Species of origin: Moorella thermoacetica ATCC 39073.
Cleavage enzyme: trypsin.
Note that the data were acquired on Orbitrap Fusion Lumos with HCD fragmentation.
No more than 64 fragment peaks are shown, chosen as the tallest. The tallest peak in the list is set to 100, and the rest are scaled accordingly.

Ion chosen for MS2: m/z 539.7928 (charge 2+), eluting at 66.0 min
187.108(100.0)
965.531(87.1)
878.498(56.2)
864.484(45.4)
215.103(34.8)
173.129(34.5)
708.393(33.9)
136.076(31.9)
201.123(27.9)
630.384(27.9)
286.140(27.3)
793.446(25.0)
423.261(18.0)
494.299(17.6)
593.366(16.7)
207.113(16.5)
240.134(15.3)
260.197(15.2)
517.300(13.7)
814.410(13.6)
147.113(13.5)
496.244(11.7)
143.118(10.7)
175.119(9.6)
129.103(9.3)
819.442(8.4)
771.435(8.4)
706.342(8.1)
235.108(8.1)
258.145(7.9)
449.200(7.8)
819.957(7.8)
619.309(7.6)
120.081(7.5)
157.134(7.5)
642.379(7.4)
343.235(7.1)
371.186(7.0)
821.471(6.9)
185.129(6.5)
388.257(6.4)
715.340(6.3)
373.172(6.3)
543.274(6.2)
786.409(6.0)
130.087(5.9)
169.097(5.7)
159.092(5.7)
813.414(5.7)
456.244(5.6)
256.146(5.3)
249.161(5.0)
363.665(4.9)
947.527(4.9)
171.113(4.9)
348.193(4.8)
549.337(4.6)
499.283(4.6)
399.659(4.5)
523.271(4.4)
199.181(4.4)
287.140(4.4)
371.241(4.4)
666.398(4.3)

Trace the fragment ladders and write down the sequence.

Since the precursor at m/z 539.7928 has charge 2+, its neutral mass is 1077.571 Da.

y series (read from the C-terminus; start 19.018, water plus a proton):
y1 147.113: +128.095 = K
y2 260.197: +113.084 = L/I
y3 388.257: +128.060 = Q
y4 517.300: +129.043 = E
y5 630.384: +113.084 = L/I
y6 793.446: +163.062 = Y
y7 864.484: +71.038 = A
Intact peptide (MH+) less the final y ion: 214.09 = a mass that would fit D + V

b series from the N-terminal end, starting value H+ (1.007):
b2 215.103: +214.096 = a mass that would fit D + V
b3 286.140: +71.037 = A
b4 449.200: +163.060 = Y

The steps fix [gap 214.096]AYLEQLK, where a mass stands for residues that they leave open. I and L are not distinguished.

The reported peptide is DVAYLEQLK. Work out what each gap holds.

The gap of 214.096 is DV, calculated 214.095.
The peptide's calculated mass is 1077.571 Da.

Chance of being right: 99%
Fragment annotation: {"y1-H2O+": 129.103, "y1-NH3+": 130.087, "Y immonium": 136.076, "y1+": 147.113, "a2+": 187.108, "b2+": 215.103, "a3+": 258.145, "y2+": 260.197, "b3+": 286.140, "int(AYL)": 348.193, "y3+": 388.257, "b4+": 449.200, "y4-H2O+": 499.283, "y4+": 517.300, "y5+": 630.384, "y6+": 793.446, "y7+": 864.484}